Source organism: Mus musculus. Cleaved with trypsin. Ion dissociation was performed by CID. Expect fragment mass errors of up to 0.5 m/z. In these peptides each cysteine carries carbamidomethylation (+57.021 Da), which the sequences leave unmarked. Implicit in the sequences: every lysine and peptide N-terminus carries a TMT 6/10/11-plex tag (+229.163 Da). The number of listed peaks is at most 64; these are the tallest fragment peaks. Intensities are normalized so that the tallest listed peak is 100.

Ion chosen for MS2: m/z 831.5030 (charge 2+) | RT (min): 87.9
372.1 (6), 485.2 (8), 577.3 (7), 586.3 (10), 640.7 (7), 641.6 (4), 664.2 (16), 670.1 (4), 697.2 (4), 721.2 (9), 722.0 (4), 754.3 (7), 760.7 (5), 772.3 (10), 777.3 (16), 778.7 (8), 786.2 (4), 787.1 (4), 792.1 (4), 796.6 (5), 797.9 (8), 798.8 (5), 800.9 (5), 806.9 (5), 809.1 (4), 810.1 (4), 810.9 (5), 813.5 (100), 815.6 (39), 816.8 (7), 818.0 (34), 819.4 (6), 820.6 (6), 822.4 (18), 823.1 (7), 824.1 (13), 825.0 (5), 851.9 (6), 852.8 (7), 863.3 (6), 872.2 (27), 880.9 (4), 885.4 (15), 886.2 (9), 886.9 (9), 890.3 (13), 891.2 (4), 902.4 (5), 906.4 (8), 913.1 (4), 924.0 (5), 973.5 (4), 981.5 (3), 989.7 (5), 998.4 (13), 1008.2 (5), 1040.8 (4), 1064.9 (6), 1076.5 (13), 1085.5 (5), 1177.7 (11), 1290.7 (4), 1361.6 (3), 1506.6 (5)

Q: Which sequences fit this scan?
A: AALTWILSSNK
Conf.: very strong

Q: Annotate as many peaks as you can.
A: 577.3 y3; 664.2 y4; 777.3 y5; 890.3 y6; 1076.5 y7; 1177.7 y8; 1290.7 y9; 1361.6 y10; 372.1 b2; 485.2 b3; 586.3 b4; 772.3 b5; 885.4 b6; 998.4 b7; 1085.5 b8; 754.3 b5-H2O; 822.4 prec-H2O++; 886.2 b6 isotope; 891.2 y6 isotope

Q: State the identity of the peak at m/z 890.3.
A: m/z 890.3 is y6: the last 6 residues (ILSSNK), charge 1+.

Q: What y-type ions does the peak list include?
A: y3, y4, y5, y6, y7, y8, y9 and y10.

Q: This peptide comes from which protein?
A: LEM domain-containing protein 2 (Lemd2, Q6DVA0), residues 330 to 340.